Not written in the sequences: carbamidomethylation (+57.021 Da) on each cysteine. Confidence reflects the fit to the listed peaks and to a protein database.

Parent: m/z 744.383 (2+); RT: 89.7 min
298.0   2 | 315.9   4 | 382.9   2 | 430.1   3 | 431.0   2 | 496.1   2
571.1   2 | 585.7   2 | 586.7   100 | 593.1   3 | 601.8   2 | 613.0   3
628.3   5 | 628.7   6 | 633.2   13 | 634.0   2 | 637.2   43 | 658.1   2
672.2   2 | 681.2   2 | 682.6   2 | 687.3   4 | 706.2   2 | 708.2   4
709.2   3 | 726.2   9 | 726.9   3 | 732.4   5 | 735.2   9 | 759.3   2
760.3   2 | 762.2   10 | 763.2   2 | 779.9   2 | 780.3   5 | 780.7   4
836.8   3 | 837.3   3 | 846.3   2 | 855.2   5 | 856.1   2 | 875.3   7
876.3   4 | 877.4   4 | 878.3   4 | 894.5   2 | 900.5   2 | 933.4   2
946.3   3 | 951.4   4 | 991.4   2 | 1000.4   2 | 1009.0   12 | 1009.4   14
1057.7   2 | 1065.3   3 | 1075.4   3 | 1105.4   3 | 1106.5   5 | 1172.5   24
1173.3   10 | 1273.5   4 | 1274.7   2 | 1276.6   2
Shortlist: {"DVTPEALEPLFEK": "99%"}
Elemental formula: C68H106N14O23 | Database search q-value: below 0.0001 | Precursor neutral mass: 1486.751 Da | Order not shown by the fragments: D1-V2, P9-L10, F11-K13
Annotated peaks:
633.2	y5
762.2	y6
875.3	y7
946.3	y8
1075.4	y9
1172.5	y10
586.7	y10(2+)
1273.5	y11
637.2	y11(2+)
315.9	b3
613.0	b6
726.2	b7
855.2	b8
1065.3	b10
298.0	b3-18
708.2	b7-18
837.3	b8-18
735.2	precursor-18(2+)
634.0	y5 iso1
763.2	y6 iso1
856.1	b8 iso1
876.3	y7 iso1
1173.3	y10 iso1
1274.7	y11 iso1

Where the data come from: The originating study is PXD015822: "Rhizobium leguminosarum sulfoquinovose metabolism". Sampled organism(s): Rhizobium cf. leguminosarum. The study examines how Rhizobium leguminosarum metabolises sulfoquinovose by comparing whole-cell proteomes of cultures grown with and without sulfoquinovose. Five biological replicates per growth condition were analysed by label-free quantification. Experimental condition: material: whole cell lysate; treatment: sulfoquinovose. Enzyme: trypsin. Fragment spectra were generated by CID and measured on LTQ Orbitrap Elite. Expect fragment mass errors of up to 0.5 m/z.